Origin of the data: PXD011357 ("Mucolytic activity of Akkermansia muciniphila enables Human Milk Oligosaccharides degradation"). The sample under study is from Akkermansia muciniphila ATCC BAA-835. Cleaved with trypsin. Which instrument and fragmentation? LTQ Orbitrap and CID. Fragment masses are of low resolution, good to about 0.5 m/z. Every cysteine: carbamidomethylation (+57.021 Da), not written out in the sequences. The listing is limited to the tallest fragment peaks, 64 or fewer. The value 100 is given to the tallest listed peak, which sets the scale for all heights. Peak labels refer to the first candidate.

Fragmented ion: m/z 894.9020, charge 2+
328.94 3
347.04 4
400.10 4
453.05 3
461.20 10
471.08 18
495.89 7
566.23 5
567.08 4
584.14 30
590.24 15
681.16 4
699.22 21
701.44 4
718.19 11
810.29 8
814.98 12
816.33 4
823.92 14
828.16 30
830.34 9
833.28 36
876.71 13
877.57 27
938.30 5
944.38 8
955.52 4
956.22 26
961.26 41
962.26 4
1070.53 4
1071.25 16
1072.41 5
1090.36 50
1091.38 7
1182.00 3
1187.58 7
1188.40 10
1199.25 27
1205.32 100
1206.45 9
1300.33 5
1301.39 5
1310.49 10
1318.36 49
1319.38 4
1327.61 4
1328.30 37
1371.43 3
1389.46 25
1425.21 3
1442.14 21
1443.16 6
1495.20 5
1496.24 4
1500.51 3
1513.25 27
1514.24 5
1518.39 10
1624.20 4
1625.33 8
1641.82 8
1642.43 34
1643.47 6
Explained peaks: 347.04 -> y3, 461.20 -> y4, 590.24 -> y5, 718.19 -> y6, 833.28 -> y7, 961.26 -> y8, 1090.36 -> y9, 1205.32 -> y10, 1318.36 -> y11, 1389.46 -> y12, 1518.39 -> y13, 823.92 -> y14^2, 400.10 -> b4, 471.08 -> b5, 584.14 -> b6, 699.22 -> b7, 828.16 -> b8, 956.22 -> b9, 1071.25 -> b10, 1199.25 -> b11, 1328.30 -> b12, 1513.25 -> b14, 1642.43 -> b15, 328.94 -> y3-H2O, 1188.40 -> y10-NH3, 1371.43 -> y12-H2O, 1500.51 -> y13-H2O, 453.05 -> b5-H2O, 566.23 -> b6-H2O, 681.16 -> b7-H2O, 810.29 -> b8-H2O, 938.30 -> b9-H2O, 1310.49 -> b12-H2O, 1625.33 -> b15-NH3, 962.26 -> y8 isotope, 1091.38 -> y9 isotope, 1206.45 -> y10 isotope, 1319.38 -> y11 isotope, 1514.24 -> b14 isotope, 1643.47 -> b15 isotope
Candidate peptides: {"AAQEALDEQDQENAEK": "confident, 99%"}
Precursor mass error: +4.7 ppm
Intensity explained: 80%
Bonds covered: 14 of 15
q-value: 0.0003
Organism: Akkermansia muciniphila
Residues whose order the peaks leave open: none